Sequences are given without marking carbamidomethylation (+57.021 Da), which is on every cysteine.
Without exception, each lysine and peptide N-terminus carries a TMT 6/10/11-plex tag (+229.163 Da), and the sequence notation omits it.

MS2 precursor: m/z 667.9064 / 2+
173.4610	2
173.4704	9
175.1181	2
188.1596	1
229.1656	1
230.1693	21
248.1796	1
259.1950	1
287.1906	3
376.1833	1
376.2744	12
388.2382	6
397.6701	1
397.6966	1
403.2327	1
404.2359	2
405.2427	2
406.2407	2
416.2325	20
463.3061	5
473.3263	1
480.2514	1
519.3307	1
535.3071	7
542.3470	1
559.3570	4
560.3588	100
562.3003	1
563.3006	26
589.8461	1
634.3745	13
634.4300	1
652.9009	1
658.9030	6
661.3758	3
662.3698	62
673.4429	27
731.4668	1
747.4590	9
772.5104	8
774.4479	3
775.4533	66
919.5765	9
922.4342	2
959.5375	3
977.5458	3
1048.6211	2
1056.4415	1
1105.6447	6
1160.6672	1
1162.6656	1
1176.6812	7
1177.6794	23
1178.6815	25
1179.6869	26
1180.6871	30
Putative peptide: GEFVIPSK (confident, 99%)
Formula: C57[13C]8H105N11[15N]2O16 | Theoretical neutral mass: 1333.8011 Da | Mass error: -2.2 ppm | Bonds covered: 7 of 7 | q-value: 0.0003 | Protein match: Kynureninase (BNA5, G0S6V5) | Protein positions: 30-37 | Species: Chaetomium thermophilum | Order taken from the database: none
What each peak is: y1 at 376.2744, y2 at 463.3061, y3 at 560.3588, y4 at 673.4429, y5 at 772.5104, y6 at 919.5765, y7 at 1048.6211, b1 at 287.1906, b2 at 416.2325, b3 at 563.3006, b4 at 662.3698, b5 at 775.4533, b7 at 959.5375, y3-H2O at 542.3470, a1 at 259.1950, a2 at 388.2382, a3 at 535.3071, a4 at 634.3745, a5 at 747.4590, p-H2O(2+) at 658.9030, internal EFV at 376.1833, tag ion at 230.1693

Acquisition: Material from Thermochaetoides thermophila was analysed. The sample: strain: CGMCC 3.17990; material: mycelium; medium: CCM medium; time: 3 days growth; temperature: 30, 50 and 55 °C mixed in one TMT set; fraction: 11. For digestion, trypsin was used. Which instrument and fragmentation? Q Exactive Plus and HCD.